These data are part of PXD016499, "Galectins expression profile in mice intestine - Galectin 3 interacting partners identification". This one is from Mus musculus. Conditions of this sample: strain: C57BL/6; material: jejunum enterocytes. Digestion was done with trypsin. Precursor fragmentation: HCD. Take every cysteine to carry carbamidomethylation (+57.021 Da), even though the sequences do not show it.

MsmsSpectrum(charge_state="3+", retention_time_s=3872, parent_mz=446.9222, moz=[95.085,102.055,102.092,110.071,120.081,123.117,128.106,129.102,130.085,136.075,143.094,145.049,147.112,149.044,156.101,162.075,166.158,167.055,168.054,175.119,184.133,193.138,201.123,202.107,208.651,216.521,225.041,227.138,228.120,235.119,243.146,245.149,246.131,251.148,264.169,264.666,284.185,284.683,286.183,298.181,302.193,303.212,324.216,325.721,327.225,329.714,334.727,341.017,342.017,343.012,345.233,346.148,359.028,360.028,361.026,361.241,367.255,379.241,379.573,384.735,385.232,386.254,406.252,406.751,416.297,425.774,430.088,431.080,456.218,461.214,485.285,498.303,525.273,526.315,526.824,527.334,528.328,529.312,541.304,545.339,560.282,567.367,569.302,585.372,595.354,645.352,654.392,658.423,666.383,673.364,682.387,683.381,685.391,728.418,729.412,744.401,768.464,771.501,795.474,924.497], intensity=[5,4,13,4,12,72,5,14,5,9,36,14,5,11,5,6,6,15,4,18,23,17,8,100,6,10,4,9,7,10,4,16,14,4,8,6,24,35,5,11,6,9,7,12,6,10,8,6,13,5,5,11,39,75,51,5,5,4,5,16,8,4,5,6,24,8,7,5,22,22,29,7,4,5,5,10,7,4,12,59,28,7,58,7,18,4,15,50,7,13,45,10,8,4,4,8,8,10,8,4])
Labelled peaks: no ion series assigned
Best match: unknown
Measured neutral mass: 1337.745 Da